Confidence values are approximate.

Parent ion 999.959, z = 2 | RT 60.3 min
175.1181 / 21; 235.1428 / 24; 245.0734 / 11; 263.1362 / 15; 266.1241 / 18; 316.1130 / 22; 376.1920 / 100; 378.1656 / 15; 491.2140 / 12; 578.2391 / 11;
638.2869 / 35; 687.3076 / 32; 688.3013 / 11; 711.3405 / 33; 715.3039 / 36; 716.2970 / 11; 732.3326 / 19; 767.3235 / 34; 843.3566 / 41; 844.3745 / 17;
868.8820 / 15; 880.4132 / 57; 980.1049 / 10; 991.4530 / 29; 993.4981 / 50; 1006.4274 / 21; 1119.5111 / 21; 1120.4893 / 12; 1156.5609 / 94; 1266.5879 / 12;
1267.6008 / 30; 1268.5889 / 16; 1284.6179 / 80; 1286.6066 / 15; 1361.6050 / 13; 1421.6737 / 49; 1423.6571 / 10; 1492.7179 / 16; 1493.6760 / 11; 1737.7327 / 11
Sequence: YVDEAHQYILEFDGGSR
Estimated probability: 0.99
Elemental formula: C89H127N23O30; Calculated monoisotopic mass: 1997.9119 Da; Organism: Rattus norvegicus; Stretches of unproven order: Y1-V2, G14-S16
Fragment matches: 175.1181 = y1, 235.1428 = a2, 245.0734 = internal DE, 263.1362 = b2, 266.1241 = internal HQ, 316.1130 = internal DEA, 376.1920 = y4, 378.1656 = b3, 491.2140 = y5, 578.2391 = b5, 638.2869 = y6, 687.3076 = a6, 711.3405 = y12^2+, 715.3039 = b6, 767.3235 = y7, 843.3566 = b7, 868.8820 = y15^2+, 880.4132 = y8, 991.4530 = parent-NH3^2+, 993.4981 = y9, 1006.4274 = b8, 1119.5111 = b9, 1156.5609 = y10, 1266.5879 = y11-H2O, 1267.6008 = y11-NH3, 1284.6179 = y11, 1421.6737 = y12, 1492.7179 = y13

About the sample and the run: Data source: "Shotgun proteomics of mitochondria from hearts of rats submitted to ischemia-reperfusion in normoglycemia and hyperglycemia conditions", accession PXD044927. The sample originates from Rattus norvegicus. Recorded for this sample: material: cardiac mitochondria; treatment: ex vivo ischemia-reperfusion; medium: hyperglycemic Krebs-Henseleit buffer. The peptides come from proteins digested with trypsin. The measurements were made on Q Exactive HF.